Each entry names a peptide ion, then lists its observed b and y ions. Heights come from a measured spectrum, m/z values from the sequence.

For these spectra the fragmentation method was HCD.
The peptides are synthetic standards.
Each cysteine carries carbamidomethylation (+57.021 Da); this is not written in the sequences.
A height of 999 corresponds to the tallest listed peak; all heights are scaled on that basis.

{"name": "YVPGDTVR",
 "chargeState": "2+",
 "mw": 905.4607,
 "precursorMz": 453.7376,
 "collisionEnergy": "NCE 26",
 "peak_list": [[175.12, 15, "y1"], [263.14, 111, "b2"], [274.19, 3, "y2"], [322.67, 999, "y6²⁺"], [372.21, 5, "y7²⁺"], [375.24, 42, "y3"], [490.26, 35, "y4"], [547.28, 142, "y5"], [644.34, 819, "y6"], [743.40, 3, "y7"]]}

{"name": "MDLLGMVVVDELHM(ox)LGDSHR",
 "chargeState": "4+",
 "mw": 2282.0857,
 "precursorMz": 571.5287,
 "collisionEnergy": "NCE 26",
 "peak_list": [[175.12, 41, "y1"], [200.11, 19, "y3²⁺"], [247.07, 121, "b2"], [360.16, 117, "b3"], [399.21, 82, "y3"], [475.56, 170, "y12³⁺"], [484.72, 28, "y8²⁺"], [508.58, 136, "y13³⁺"], [530.26, 43, "b5"], [541.26, 31, "y9²⁺"], [604.29, 29, "y16³⁺"], [605.79, 86, "y10²⁺"], [661.30, 243, "b6"], [663.30, 664, "y11²⁺"], [679.68, 43, "y18³⁺"], [684.34, 40, "y6"], [712.83, 999, "y12²⁺"], [760.37, 274, "b7"], [762.37, 734, "y13²⁺"], [811.90, 171, "y14²⁺"], [859.44, 45, "b8"], [905.93, 168, "y16²⁺"]]}

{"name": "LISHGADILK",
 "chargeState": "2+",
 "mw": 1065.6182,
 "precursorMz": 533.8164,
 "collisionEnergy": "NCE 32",
 "peak_list": [[147.11, 999, "y1"], [227.18, 184, "b2"], [260.20, 157, "y2"], [377.22, 256, "y7²⁺"], [420.73, 474, "y8²⁺"], [616.37, 465, "y6"], [694.35, 633, "b7"], [753.43, 156, "y7"], [807.44, 687, "b8"], [840.46, 782, "y8"], [920.52, 207, "b9"]]}

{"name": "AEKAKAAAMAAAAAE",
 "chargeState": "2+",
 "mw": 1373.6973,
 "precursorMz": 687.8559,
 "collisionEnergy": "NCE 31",
 "peak_list": [[148.06, 265, "y1"], [201.09, 197, "b2"], [219.10, 394, "y2"], [290.13, 126, "y3"], [329.18, 35, "b3"], [361.17, 68, "y4"], [371.22, 12, "b8²⁺"], [400.22, 88, "b4"], [432.21, 35, "y5"], [436.74, 34, "b9²⁺"], [472.26, 256, "b10²⁺"], [488.25, 14, "y11²⁺"], [503.25, 24, "y6"], [507.77, 775, "b11²⁺"], [523.77, 29, "y12²⁺"], [528.31, 45, "b5"], [543.29, 999, "b12²⁺"], [578.81, 523, "b13²⁺"], [587.82, 16, "y13²⁺"], [599.35, 92, "b6"], [614.33, 139, "b14²⁺"], [652.34, 17, "y14²⁺"], [670.39, 176, "b7"], [741.43, 198, "b8"], [847.40, 23, "y10"], [872.47, 132, "b9"], [943.50, 174, "b10"], [1014.54, 229, "b11"], [1046.53, 27, "y12"], [1085.58, 226, "b12"], [1156.61, 153, "b13"], [1227.65, 22, "b14"]]}

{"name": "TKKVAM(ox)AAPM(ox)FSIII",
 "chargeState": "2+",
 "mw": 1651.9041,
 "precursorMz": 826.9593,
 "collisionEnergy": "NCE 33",
 "peak_list": [[230.15, 246, "b2"], [245.19, 495, "y2"], [457.76, 112, "b9²⁺"], [528.35, 136, "b5"], [531.28, 509, "b10²⁺"], [604.81, 257, "b11²⁺"], [648.33, 999, "b12²⁺"], [675.39, 165, "b6"], [704.87, 506, "b13²⁺"], [746.42, 216, "b7"], [761.41, 182, "b14²⁺"], [817.46, 838, "b8"], [836.46, 255, "y7"], [1061.55, 202, "b10"], [1295.65, 167, "b12"], [1408.73, 226, "b13"]]}

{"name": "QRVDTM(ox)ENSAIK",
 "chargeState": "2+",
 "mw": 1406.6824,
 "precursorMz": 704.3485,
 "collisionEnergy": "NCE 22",
 "peak_list": [[147.11, 999, "y1"], [260.20, 560, "y2"], [384.24, 136, "b3"], [418.27, 158, "y4"], [499.26, 878, "b4"], [532.31, 314, "y5"], [539.24, 302, "b9²⁺"], [574.75, 906, "b10²⁺"], [631.30, 678, "b11²⁺"], [876.39, 329, "b7"], [909.43, 763, "y8"], [990.43, 161, "b8"], [1077.46, 177, "b9"], [1148.50, 792, "b10"], [1261.58, 911, "b11"]]}

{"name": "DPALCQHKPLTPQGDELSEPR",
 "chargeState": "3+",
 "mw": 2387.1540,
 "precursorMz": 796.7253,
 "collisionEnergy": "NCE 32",
 "peak_list": [[175.12, 96, "y1"], [213.09, 399, "b2"], [272.17, 986, "y2"], [284.12, 999, "b3"], [397.21, 201, "b4"], [401.21, 49, "y3"], [475.73, 23, "b8²⁺"], [488.25, 168, "y4"], [515.74, 25, "y9²⁺"], [557.24, 76, "b5"], [564.27, 586, "y10²⁺"], [580.80, 20, "b10²⁺"], [601.33, 176, "y5"], [614.79, 72, "y11²⁺"], [631.32, 89, "b11²⁺"], [679.85, 19, "b12²⁺"], [685.30, 70, "b6"], [719.86, 32, "y13²⁺"], [730.37, 338, "y6"], [772.39, 23, "b14²⁺"], [783.91, 97, "y14²⁺"], [822.36, 119, "b7"], [845.40, 150, "y7"], [852.44, 33, "y15²⁺"], [894.42, 26, "b16²⁺"], [902.42, 629, "y8"], [916.47, 18, "y16²⁺"], [950.45, 173, "b8"], [996.48, 60, "y17²⁺"], [1030.48, 205, "y9"], [1053.03, 33, "y18²⁺"], [1088.54, 26, "y19²⁺"], [1127.53, 850, "y10"], [1160.59, 33, "b10"], [1228.58, 104, "y11"], [1261.64, 76, "b11"], [1341.66, 16, "y12"], [1438.72, 309, "y13"]]}

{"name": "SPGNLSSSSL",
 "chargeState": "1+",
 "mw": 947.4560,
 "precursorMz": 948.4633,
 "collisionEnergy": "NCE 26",
 "peak_list": [[185.09, 54, "b2"], [219.13, 20, "y2"], [242.11, 21, "b3"], [306.17, 26, "y3"], [356.16, 364, "b4"], [393.20, 28, "y4"], [469.24, 999, "b5"], [480.23, 85, "y5"], [556.27, 463, "b6"], [593.31, 157, "y6"], [643.30, 285, "b7"], [707.36, 62, "y7"], [730.34, 309, "b8"], [764.38, 131, "y8"], [817.37, 264, "b9"], [861.43, 275, "y9"]]}

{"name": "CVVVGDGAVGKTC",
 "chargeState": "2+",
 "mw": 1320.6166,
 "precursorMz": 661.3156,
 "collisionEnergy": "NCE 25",
 "peak_list": [[179.05, 999, "y1"], [260.11, 416, "b2"], [280.10, 100, "y2"], [359.17, 397, "b3"], [458.24, 139, "b4"], [465.21, 186, "y4"], [564.28, 143, "y5"], [630.29, 50, "b6"], [635.32, 51, "y6"], [692.34, 111, "y7"], [758.35, 82, "b8"], [807.37, 105, "y8"], [857.42, 154, "b9"], [864.39, 471, "y9"], [963.46, 365, "y10"], [1062.52, 293, "y11"], [1143.58, 248, "b12"]]}

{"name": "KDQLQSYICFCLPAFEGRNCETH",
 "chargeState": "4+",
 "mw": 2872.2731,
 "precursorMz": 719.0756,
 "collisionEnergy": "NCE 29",
 "peak_list": [[156.08, 278, "y1"], [244.13, 22, "b2"], [257.12, 95, "y2"], [307.17, 15, "b5²⁺"], [350.68, 22, "b6²⁺"], [372.19, 22, "b3"], [386.17, 8, "y3"], [432.22, 26, "b7²⁺"], [437.19, 24, "y7²⁺"], [439.86, 85, "y11³⁺"], [477.55, 12, "y12³⁺"], [485.27, 43, "b4"], [488.76, 20, "b8²⁺"], [501.71, 9, "y8²⁺"], [546.20, 8, "y4"], [568.77, 17, "b9²⁺"], [575.24, 66, "y9²⁺"], [579.92, 18, "y14³⁺"], [610.76, 65, "y10²⁺"], [613.33, 86, "b5"], [633.26, 55, "y15³⁺"], [642.31, 14, "b10²⁺"], [659.29, 999, "y11²⁺"], [700.36, 126, "b6"], [715.83, 218, "y12²⁺"], [722.32, 10, "b11²⁺"], [725.31, 8, "y17³⁺"], [795.84, 269, "y13²⁺"], [863.43, 247, "b7"], [869.38, 253, "y14²⁺"], [873.36, 45, "y7"], [949.39, 211, "y15²⁺"], [976.51, 173, "b8"], [1002.41, 28, "y8"], [1005.93, 39, "y16²⁺"], [1136.54, 54, "b9"], [1149.47, 32, "y9"], [1220.51, 21, "y10"], [1283.61, 13, "b10"], [1317.56, 91, "y11"]]}